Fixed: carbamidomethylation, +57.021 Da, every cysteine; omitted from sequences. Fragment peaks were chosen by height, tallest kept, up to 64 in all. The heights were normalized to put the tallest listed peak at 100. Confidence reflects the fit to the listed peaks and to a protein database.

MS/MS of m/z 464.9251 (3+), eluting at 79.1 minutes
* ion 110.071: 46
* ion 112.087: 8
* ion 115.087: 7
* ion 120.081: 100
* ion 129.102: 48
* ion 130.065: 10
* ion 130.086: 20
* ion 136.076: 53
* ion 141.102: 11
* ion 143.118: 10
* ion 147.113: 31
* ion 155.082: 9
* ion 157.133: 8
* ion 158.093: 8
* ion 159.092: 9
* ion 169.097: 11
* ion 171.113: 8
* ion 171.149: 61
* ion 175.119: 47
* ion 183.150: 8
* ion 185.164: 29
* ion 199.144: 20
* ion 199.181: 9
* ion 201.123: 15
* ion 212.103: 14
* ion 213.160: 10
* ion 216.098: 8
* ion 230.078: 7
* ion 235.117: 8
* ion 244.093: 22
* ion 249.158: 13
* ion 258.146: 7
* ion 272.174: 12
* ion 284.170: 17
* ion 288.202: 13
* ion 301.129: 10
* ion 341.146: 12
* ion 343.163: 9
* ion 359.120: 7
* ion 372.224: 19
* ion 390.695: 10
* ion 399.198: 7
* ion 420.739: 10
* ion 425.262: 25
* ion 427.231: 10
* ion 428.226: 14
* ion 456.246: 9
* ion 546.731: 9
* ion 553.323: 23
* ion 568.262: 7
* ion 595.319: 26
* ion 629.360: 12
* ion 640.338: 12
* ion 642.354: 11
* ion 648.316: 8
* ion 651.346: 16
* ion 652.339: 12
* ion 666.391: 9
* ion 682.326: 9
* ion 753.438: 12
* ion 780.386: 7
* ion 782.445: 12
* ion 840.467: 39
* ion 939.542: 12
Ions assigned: 175.119 y1; 288.202 y2; 425.262 y3; 553.323 y4; 666.391 y5; 753.438 y6; 840.467 y7; 420.739 y7^2; 939.542 y8; 427.231 y11^3; 640.338 b6; 158.093 y1-NH3; 183.150 a2; 341.146 internal-PNE; 343.163 internal-NEV; 110.071 H immonium; 112.087 R-NH3 immonium
Best candidate: LPNEVSSLQHLR (confidence 99%)
Elemental formula: C60H101N19O19
Theoretical neutral mass: 1391.7521 Da
Precursor mass error: +1.0 ppm
Share of listed intensity explained: 28%
Bonds covered: 9 of 11
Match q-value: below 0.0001
Observed mass: 1391.753 Da
Order not shown by the fragments: P2-E4

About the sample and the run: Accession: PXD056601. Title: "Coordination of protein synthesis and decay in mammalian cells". The sample was sourced from Mus musculus. Protease used: trypsin. Spectra were acquired by HCD fragmentation; the instrument was Orbitrap Exploris 480.